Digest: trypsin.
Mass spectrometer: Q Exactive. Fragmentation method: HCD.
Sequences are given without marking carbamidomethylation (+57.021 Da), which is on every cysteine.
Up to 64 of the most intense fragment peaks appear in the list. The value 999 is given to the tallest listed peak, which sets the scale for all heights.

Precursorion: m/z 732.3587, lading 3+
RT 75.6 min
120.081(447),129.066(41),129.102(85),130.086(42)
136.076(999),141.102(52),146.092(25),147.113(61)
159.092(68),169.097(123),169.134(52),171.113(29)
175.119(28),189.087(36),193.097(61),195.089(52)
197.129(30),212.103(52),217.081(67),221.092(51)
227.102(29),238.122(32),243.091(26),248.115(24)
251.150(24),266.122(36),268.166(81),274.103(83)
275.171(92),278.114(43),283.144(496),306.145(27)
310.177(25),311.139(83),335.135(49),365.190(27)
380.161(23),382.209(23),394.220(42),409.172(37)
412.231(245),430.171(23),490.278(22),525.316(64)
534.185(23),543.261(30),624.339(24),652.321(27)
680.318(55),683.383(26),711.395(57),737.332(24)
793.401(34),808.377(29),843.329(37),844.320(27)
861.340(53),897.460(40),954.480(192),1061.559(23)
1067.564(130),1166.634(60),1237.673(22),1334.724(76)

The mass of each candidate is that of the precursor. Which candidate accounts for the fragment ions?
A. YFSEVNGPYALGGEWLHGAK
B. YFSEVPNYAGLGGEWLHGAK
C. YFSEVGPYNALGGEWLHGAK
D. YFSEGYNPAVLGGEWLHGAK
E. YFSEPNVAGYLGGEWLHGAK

The peptide is YFSEGYNPAVLGGEWLHGAK (D). b and y ions matched: 9 for A, 9 for B, 9 for C, 13 for D and 9 for E.

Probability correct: 99%
Ions assigned: y1 (147.113), y3 (275.171), y4 (412.231), y5 (525.316), y6 (711.395), y8 (897.460), y9 (954.480), y10 (1067.564), y11 (1166.634), y12 (1237.673), y13 (1334.724), b2 (311.139), b7 (861.340), y1-18 (129.102), y1-17 (130.086), y4-18 (394.220), b3-18 (380.161), b7-18 (843.329), b7-17 (844.320), a2 (283.144), GA internal (129.066), PA-28 internal (141.102), PA internal (169.097), AV internal (171.113), SE-28 internal (189.087), GY-28 internal (193.097), HG internal (195.089), NP internal (212.103), SE internal (217.081), GY internal (221.092), LH internal (251.150), PAV internal (268.166), SEG internal (274.103), YN internal (278.114), GYN internal (335.135), NPAV internal (382.209), GGEW internal (430.171), imm(F) (120.081), imm(Y) (136.076), imm(W) (159.092)